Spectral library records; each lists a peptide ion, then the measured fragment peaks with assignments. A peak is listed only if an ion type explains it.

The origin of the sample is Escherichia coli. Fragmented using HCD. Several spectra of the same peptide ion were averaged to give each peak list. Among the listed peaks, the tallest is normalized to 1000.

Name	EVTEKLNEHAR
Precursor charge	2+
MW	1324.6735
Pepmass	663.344
#mass/charge	int	Annotation
110.0713	962	imm H
112.0875	249	imm R-NH3
158.0927	151	y1-NH3
175.1193	1000	y1
201.1242	417	a2
549.2897	452	y9²⁺
626.2991	302	y5
654.3462	568	p-H2O²⁺
654.8351	395	p-NH3²⁺
739.3834	433	y6
867.4848	235	y7
1097.5715	159	y9
Confidence in the match: 0.99

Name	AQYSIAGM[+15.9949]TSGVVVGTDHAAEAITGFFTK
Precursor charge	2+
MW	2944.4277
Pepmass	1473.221
#mass/charge	int	Annotation
136.0757	312	imm Y
147.1129	145	y1
183.0765	292	b2-NH3
200.1032	1000	b2
201.1239	97	int SI
244.1298	84	int SGV
248.1607	156	y2
251.1020	120	int YS
363.1661	188	b3
395.2296	166	y3
432.1871	250	b4-H2O
435.2247	105	int YSIA
450.1965	114	b4
545.2734	102	b5-H2O
599.3175	142	y5
700.3696	225	y6
832.9148	86	y16²⁺
882.4506	103	y17²⁺
884.4917	104	y8
960.4918	85	y19²⁺
1054.5400	137	y21²⁺
1084.5732	124	y10
1155.6149	141	y11
1292.6587	109	y12
1565.7638	257	y15
1664.8267	163	y16
1763.8844	96	y17
Confidence in the match: 0.99